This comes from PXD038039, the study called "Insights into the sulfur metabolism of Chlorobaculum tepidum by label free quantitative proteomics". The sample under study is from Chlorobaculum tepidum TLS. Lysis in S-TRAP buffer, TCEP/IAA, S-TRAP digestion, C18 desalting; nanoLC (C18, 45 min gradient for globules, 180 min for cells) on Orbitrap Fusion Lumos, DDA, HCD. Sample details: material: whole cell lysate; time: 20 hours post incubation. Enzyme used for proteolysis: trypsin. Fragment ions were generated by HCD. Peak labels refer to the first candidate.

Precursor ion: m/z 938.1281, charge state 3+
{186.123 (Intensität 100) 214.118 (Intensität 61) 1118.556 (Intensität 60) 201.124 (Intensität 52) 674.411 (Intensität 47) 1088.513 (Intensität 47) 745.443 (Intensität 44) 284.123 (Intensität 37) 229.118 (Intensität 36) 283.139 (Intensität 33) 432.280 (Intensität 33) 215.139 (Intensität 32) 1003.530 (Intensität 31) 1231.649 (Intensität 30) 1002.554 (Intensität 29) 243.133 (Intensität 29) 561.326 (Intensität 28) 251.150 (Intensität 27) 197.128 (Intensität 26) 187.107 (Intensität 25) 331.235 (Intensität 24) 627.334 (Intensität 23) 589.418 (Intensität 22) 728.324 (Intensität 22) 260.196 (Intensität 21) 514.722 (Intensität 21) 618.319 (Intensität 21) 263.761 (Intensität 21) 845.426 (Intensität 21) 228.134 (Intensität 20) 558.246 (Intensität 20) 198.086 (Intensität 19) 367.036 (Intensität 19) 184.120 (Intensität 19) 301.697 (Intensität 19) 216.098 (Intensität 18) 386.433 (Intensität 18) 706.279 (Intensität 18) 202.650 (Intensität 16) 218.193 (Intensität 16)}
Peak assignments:
260.196: y(2)
331.235: y(3)
432.280: y(4)
561.326: y(5)
674.411: y(6)
745.443: y(7)
1003.530: y(9)
1118.556: y(10)
1231.649: y(11)
214.118: b(2)
283.139: b(3)-H2O
284.123: b(3)-NH3
186.123: a(2)
187.107: int VS
197.128: int TL-H2O
201.124: int SL
215.139: int TL
229.118: int LD
243.133: int LE
Candidate: NVSVDSLFLDEGFGTLDEEALETALK 90%
Theoretical neutral mass: 2811.3702 Da | Share of listed intensity explained: 62% | Bond coverage: 10 of 25 | Protein match: Exonuclease SbcC (sbcC, Q8KDA7)